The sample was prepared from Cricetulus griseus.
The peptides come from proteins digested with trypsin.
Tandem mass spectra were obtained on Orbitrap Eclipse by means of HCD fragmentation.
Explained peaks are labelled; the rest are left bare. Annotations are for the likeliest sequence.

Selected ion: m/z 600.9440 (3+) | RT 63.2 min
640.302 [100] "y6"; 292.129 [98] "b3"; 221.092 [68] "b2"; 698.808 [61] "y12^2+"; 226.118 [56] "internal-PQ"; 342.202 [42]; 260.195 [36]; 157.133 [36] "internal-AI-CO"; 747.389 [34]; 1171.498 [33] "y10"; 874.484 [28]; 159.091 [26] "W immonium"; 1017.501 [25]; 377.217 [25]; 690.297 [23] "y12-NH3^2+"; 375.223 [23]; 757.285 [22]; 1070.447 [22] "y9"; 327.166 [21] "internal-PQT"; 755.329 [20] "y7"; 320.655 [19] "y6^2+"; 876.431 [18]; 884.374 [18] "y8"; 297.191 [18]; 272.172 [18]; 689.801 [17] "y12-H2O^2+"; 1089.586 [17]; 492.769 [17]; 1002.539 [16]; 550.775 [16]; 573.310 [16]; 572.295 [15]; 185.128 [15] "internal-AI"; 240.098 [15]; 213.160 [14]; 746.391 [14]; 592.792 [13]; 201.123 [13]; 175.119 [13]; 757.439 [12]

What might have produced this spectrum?
YGAIPQTWEDPGHSDK
Chance of being right: 99%
Other contenders: none found

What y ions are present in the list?
y6, y7, y8, y9, y10 and y12.

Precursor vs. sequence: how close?
From the calculated m/z, 600.9444, an error of -0.7 ppm follows.

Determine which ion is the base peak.
You are looking at y6 at m/z 640.302, which corresponds to the last 6 residues (PGHSDK), charge 1+.

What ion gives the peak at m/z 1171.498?
m/z 1171.498 is due to y10, that is, the last 10 residues (TWEDPGHSDK), charge 1+.